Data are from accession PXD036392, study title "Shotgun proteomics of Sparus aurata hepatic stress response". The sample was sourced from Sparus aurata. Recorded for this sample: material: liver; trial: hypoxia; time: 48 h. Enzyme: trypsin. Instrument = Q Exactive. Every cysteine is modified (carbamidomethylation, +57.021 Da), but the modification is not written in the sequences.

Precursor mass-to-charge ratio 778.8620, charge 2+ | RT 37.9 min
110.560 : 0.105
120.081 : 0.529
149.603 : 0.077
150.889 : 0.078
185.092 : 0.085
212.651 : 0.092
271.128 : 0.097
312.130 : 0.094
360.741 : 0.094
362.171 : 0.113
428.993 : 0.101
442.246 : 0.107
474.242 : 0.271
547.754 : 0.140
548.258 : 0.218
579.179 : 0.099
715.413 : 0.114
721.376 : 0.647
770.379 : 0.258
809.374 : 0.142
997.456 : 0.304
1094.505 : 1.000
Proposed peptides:
- VDFTPSTSTSTSGNR	good, 90%
Elemental formula: C63H101N19O27
Theoretical neutral mass: 1555.7114 Da
Matched intensity: 49%
Backbone bonds with an ion: 4 of 14
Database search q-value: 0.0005
Species: Sparus aurata
Precursor neutral mass: 1555.709 Da
Peak labels: 120.081: F immonium | 185.092: internal PS | 362.171: b3 | 547.754: y11++ | 809.374: y8 | 997.456: y10 | 1094.505: y11